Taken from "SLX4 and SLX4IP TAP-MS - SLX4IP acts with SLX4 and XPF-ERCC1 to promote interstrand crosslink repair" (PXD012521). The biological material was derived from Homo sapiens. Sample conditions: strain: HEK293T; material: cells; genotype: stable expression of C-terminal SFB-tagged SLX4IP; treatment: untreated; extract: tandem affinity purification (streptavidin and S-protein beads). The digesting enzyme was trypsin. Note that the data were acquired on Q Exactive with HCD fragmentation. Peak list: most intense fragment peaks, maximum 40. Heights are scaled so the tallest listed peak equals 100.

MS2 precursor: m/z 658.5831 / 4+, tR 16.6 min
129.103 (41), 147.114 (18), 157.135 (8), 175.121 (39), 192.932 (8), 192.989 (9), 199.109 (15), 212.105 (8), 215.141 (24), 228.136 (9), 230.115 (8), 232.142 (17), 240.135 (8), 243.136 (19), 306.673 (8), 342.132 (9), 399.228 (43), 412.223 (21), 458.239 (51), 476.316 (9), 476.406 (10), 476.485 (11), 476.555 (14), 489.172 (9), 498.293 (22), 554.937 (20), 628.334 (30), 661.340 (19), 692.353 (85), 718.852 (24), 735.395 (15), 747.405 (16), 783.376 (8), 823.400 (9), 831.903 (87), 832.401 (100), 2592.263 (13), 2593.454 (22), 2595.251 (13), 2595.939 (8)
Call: LEK(fo)VNQTQPEDTSGQQKPHPGER
Conf.: tentative
Could also be: (fo)-LEKVNQTQPEDTSGQQKPHPGER (doubtful)
The doubt is over which residue is modified.
Labelled peaks, assuming the first: 175.121 = y1; 212.105 = int QT-H2O; 215.141 = a2; 230.115 = int QT; 243.136 = b2; 306.673 = b5^2; 342.132 = int PED; 399.228 = b3; 412.223 = b7-H2O^2; 458.239 = y4; 498.293 = b4; 554.937 = y15^3; 661.340 = y12^2; 692.353 = y6; 718.852 = y13^2; 783.376 = y14^2; 831.903 = y15^2; 832.401 = y15^2 13C